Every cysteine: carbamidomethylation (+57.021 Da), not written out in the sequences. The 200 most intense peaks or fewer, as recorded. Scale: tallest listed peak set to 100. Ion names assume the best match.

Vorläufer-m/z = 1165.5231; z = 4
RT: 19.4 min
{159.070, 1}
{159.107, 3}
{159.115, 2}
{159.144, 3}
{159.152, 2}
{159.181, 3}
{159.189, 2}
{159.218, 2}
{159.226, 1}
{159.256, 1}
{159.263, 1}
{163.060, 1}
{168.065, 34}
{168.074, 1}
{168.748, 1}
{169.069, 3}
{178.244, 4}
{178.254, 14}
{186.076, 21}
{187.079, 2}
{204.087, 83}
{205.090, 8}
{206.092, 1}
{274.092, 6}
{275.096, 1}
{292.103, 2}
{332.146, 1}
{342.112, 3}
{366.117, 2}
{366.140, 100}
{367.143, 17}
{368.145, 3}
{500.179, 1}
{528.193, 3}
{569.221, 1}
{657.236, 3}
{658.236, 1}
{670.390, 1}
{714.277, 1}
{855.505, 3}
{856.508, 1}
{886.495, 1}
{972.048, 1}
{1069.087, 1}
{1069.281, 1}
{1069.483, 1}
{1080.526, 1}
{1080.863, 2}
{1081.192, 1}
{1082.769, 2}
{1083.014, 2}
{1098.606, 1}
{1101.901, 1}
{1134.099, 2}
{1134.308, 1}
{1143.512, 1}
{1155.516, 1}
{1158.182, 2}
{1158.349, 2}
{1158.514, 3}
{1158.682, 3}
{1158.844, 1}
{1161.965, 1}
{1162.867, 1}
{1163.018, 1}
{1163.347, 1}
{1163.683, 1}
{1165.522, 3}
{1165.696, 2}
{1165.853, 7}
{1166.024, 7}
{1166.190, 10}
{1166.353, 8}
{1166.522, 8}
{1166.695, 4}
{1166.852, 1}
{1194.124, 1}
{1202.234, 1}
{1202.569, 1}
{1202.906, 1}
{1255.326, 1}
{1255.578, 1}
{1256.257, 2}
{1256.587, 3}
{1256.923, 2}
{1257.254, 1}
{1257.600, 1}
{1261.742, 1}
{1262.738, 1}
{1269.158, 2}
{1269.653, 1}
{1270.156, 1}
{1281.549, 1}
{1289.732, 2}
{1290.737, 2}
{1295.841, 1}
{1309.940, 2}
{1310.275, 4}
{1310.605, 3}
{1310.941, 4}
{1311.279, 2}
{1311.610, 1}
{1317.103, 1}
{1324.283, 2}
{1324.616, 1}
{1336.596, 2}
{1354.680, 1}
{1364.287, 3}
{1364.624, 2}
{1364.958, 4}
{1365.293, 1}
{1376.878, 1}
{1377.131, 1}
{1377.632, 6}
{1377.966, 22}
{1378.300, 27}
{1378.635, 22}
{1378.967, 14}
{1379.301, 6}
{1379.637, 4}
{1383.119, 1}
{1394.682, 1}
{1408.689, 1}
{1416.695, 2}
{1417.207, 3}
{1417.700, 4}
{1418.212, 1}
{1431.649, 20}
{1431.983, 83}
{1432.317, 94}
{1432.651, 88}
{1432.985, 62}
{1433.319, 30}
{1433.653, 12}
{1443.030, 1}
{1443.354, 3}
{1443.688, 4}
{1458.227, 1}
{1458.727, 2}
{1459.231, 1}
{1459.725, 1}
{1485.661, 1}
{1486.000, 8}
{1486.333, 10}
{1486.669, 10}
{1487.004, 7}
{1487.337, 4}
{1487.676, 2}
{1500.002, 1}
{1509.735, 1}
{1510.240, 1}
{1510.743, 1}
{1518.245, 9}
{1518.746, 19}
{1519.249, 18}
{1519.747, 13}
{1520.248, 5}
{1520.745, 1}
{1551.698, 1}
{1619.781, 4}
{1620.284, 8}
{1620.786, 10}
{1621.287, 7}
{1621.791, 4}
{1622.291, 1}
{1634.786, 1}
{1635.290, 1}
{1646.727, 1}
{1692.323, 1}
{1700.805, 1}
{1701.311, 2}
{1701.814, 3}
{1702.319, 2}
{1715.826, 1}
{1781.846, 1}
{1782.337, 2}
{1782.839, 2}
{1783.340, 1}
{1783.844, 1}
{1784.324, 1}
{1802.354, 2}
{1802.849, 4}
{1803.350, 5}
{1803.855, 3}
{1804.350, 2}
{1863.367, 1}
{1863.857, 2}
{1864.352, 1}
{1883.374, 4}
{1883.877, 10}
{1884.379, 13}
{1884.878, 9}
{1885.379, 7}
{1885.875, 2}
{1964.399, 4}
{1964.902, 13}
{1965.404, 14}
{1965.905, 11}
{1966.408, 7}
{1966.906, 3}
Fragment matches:
- y_2+ +CY, 342.112
- y_4+ +GT, 500.179
- y_6+ +VD, 714.277
- b_6+, 670.390
- b_8+ +GK, 855.505
- b_12+, 1289.732
- a_12+, 1261.742
- ox HexNAc-2H2O, 168.065
- ox HexNAc-H2O, 186.076
- ox HexNAc, 204.087
- ox HexHexNAc, 366.140
- ox Hex2HexNAc, 528.193
- Y0++, 1416.695
- Y1++, 1518.245
- Y2++, 1619.781
- Y3++, 1700.805
- ox HexNAc-2H2O isotope, 169.069
- ox HexNAc-H2O isotope, 187.079
- ox HexNAc isotope, 205.090
- ox HexNAc 2nd isotope, 206.092
- ox HexHexNAc isotope, 367.143
- ox HexHexNAc 2nd isotope, 368.145
- b_8+ isotope, 856.508
- a_12+ isotope, 1262.738
- b_12+ isotope, 1290.737
- Y0++ isotope, 1417.207
- Y0++ 2nd isotope, 1417.700
- Y0++ 3rd isotope, 1418.212
- Y1++ isotope, 1518.746
- Y1++ 2nd isotope, 1519.249
- Y1++ 3rd isotope, 1519.747
- Y2++ isotope, 1620.284
- Y2++ 2nd isotope, 1620.786
- Y2++ 3rd isotope, 1621.287
- Y3++ isotope, 1701.311
- Y3++ 2nd isotope, 1701.814
- Y3++ 3rd isotope, 1702.319
Best candidate: TIDRLAGKPTHVNVSVVMAEVDGTCY, glycosylated (about 1826 Da of glycan, composition uncertain), taking the precursor as the M+1 isotope peak - 90%

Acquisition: The sample was prepared from Homo sapiens. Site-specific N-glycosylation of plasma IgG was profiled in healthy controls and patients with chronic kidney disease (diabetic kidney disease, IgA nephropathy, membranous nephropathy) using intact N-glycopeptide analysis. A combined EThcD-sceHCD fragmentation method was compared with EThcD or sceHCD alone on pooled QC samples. Sample conditions: material: blood plasma IgG; clinical group: healthy control. The proteins had been digested by trypsin. Data were collected with HCD fragmentation on Orbitrap Fusion Lumos.